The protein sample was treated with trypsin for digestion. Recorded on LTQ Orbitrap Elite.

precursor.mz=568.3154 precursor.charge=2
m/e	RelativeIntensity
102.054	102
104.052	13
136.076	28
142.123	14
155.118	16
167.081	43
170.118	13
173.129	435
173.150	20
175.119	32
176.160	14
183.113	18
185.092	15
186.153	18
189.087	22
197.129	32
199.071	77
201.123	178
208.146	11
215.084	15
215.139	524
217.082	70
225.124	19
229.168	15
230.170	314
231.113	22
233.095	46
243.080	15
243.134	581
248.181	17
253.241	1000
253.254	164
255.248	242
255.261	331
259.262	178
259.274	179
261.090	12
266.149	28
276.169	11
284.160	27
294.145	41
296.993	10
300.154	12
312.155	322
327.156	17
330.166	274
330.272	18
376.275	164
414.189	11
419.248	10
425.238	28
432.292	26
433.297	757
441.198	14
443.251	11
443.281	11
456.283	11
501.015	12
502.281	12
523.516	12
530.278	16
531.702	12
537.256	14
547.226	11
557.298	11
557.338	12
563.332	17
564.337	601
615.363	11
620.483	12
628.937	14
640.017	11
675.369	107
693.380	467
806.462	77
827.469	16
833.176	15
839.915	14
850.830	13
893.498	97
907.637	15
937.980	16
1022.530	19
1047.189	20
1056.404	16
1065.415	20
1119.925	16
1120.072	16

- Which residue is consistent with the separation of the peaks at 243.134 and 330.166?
  A difference of 87.032 is observed; it matches serine (S), residue mass 87.032.

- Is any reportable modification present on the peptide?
  Yes, namely a TMT 6/10/11-plex tag on K8.

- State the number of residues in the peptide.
  Length: 8 residues.

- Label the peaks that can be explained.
  102.054 → imm E
104.052 → imm M
173.129 → int SL-28
183.113 → int SL-18
189.087 → int ES-28
199.071 → int ES-18
201.123 → int SL
215.139 → a2
217.082 → int ES
225.124 → b2-18
230.170 → intact tag
233.095 → int EM-28
243.080 → int EM-18
243.134 → b2
261.090 → int EM
312.155 → b3-18
330.166 → b3
376.275 → y1
425.238 → b4-18
433.297 → y2
443.251 → b4
564.337 → y3
675.369 → y4-18
693.380 → y4
806.462 → y5
893.498 → y6
1022.530 → y7

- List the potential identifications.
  {"LESLEMGK(tmt)": "99%"}

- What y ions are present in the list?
  y1, y2, y3, y4, y5, y6 and y7.

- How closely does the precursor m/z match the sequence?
  Using the theoretical m/z of 568.3152, one obtains an error of +0.4 ppm.

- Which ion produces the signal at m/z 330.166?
  The peak at m/z 330.166 comes from b3, that is, the first 3 residues (LES), charge 1+.

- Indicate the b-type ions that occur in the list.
  b2, b3 and b4.